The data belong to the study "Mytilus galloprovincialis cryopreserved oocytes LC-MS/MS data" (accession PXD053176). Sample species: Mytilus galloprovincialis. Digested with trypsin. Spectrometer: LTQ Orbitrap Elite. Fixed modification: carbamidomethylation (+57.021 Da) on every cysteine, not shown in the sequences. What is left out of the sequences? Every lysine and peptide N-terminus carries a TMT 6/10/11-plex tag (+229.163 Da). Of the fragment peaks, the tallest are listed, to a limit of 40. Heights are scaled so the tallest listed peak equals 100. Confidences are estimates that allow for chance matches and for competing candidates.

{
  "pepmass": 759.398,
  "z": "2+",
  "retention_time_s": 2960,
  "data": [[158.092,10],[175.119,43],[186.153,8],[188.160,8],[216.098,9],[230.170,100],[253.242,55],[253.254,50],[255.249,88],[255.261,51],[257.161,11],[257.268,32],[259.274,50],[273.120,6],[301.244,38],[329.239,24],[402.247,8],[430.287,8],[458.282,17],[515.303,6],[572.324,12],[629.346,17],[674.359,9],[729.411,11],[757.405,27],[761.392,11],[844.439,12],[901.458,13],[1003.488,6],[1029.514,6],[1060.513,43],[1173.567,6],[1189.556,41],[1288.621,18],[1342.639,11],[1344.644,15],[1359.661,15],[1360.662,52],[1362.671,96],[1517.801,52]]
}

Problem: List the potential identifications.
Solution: VEGGGQSGQSGAVR
Est. probability: 0.99

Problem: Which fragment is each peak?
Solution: 158.092 (y1-NH3) | 175.119 (y1) | 216.098 (SGA internal) | 230.170 (intact tag) | 257.161 (y2-NH3) | 273.120 (GQS internal) | 301.244 (a1) | 329.239 (b1) | 402.247 (y4) | 430.287 (a2) | 458.282 (b2) | 515.303 (b3) | 572.324 (b4) | 629.346 (b5) | 674.359 (y7) | 729.411 (a6) | 757.405 (b6) | 761.392 (y8) | 844.439 (b7) | 901.458 (b8) | 1003.488 (y11) | 1029.514 (b9) | 1060.513 (y12) | 1173.567 (b11) | 1189.556 (y13)

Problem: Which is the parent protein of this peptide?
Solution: Small subunit ribosomal protein S9 (MGAL_10B039509, A0A8B6GJM3), residues 19 to 32.

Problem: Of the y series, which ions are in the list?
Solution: y1, y4, y7, y8, y11, y12 and y13.